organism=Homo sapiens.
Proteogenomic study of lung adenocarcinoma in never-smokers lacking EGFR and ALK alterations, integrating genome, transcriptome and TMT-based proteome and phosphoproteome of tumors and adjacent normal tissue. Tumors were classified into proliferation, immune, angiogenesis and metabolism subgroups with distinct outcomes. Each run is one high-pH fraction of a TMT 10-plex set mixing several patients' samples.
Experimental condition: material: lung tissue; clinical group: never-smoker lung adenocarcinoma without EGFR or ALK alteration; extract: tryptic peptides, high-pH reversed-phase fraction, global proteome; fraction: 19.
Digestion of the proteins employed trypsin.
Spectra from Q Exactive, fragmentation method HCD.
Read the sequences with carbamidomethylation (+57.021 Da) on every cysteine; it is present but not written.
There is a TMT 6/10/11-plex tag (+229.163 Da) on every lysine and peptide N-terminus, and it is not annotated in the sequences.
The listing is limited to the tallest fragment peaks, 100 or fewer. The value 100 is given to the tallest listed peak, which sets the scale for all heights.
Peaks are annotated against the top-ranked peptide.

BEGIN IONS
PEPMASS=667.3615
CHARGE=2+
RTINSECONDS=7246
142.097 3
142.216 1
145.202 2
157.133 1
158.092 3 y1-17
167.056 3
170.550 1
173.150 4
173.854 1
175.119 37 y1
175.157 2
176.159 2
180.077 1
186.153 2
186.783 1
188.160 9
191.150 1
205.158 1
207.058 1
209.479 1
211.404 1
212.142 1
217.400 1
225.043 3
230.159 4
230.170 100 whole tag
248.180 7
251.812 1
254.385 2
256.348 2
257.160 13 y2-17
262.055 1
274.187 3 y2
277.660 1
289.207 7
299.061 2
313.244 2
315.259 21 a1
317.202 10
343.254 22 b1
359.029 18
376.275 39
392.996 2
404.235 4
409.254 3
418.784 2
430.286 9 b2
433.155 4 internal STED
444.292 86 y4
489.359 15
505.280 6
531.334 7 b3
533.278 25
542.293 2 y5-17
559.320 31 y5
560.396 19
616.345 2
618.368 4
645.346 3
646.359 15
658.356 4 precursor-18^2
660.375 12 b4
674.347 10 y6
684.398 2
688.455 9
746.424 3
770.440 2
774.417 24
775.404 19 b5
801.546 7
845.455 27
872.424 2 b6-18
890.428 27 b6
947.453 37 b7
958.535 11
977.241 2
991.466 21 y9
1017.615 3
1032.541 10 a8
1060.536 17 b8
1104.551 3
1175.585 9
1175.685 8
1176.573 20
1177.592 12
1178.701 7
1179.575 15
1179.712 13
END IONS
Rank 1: ISTEDDGLVR 99%
Elemental formula: C53[13C]4H97N14[15N]O21; Calculated mass: 1332.7088 Da; Backbone bonds with an ion: 9 of 9; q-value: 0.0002; Protein match: Putative E3 ubiquitin-protein ligase UBR7 (UBR7, Q8N806)
Likely also present: SSELQAIK (2+, m/z 667.41): y1 376.275, b2 404.235, y2 489.359, b3 533.278, y3 560.396, b4 646.359, y4 688.455, b5 774.417, b6 845.455, b7 958.535, y7 1017.615